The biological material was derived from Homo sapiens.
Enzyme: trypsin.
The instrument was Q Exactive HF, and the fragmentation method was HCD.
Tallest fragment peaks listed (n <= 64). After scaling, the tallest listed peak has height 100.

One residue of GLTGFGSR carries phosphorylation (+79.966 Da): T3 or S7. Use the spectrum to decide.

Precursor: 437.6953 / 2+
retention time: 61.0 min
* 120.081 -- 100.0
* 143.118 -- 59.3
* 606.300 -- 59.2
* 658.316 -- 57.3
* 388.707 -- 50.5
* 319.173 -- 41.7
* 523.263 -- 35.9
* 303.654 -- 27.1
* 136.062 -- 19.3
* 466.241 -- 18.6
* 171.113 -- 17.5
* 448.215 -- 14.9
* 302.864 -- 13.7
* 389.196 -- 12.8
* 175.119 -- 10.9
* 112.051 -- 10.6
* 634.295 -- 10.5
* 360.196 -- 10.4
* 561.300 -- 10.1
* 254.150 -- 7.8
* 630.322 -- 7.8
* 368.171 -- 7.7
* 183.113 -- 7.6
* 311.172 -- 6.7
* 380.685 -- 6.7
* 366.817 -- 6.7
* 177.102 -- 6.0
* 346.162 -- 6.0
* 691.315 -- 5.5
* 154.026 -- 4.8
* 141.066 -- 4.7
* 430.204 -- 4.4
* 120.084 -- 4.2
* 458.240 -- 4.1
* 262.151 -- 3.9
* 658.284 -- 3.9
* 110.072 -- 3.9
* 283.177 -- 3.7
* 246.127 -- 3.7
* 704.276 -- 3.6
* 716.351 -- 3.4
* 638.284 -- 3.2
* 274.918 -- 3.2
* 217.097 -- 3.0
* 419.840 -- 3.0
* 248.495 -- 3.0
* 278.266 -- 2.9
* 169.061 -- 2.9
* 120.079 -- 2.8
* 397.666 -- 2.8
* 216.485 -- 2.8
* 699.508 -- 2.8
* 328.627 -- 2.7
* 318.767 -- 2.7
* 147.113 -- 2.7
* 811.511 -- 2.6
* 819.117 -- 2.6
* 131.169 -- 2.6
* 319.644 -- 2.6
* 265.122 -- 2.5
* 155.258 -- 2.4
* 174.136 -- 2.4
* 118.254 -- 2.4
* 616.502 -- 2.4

site: T3 | peptide: GLT(ph)GFGSR. The site that agrees with y3 at 319.173, y4 at 466.241 and y5 at 523.263 is T3 and not S7.

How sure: 99%
Ions assigned: 175.119 (y1), 262.151 (y2), 319.173 (y3), 466.241 (y4), 523.263 (y5), 704.276 (y6), 171.113 (b2), 606.300 (y6-H3PO4), 303.654 (y6-H3PO4 2+), 360.196 (y7-H3PO4 2+), 254.150 (b3-H3PO4), 311.172 (b4-H3PO4), 458.240 (b5-H3PO4), 143.118 (a2), 388.707 (parent-H3PO4 2+), 120.081 (F immonium)